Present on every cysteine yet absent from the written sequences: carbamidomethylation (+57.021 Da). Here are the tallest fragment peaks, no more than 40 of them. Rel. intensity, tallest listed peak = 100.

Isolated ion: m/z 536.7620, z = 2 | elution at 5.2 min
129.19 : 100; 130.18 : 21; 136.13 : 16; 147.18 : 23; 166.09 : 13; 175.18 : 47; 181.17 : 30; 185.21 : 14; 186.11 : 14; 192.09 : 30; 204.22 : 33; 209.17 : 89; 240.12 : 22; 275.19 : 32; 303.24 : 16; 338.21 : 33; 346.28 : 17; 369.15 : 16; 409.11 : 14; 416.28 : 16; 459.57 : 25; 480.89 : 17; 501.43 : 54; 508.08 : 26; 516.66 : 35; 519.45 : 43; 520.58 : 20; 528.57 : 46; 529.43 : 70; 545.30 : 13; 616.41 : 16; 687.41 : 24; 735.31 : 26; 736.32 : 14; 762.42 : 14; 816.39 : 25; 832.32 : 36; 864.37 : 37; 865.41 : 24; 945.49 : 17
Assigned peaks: {"147.18": "y1 +K", "204.22": "y2 +G", "275.19": "y3 +A", "346.28": "y4 +A", "735.31": "y7 +AQW[Trp->Kynurenin]", "864.37": "y8 +E", "501.43": "y9(2+) +H", "209.17": "b2 +AH", "338.21": "b3 +E", "409.11": "b4 +A", "129.19": "y1-H2O", "186.11": "y2-H2O", "192.09": "b2-NH3", "181.17": "a2", "736.32": "y7 M+1", "865.41": "y8 M+1"}
Top hit: AHEAQW[Trp->Kynurenin]AAGK - very likely
Calculated mass: 1071.5098 Da | Mass error: -0.3 ppm | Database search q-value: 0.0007 | Precursor neutral mass: 1071.509 Da | Residues the ladder does not order: Q5-W6

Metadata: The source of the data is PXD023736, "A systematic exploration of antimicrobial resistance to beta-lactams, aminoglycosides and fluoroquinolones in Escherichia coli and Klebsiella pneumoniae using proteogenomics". Species of origin: Escherichia coli. Experimental condition: material: cell pellet; medium: Mueller-Hinton II broth; time: overnight culture. The enzyme used for digestion was trypsin. Fragment spectra were generated by HCD and measured on Orbitrap Fusion Lumos. Expect fragment mass errors of up to 0.5 m/z.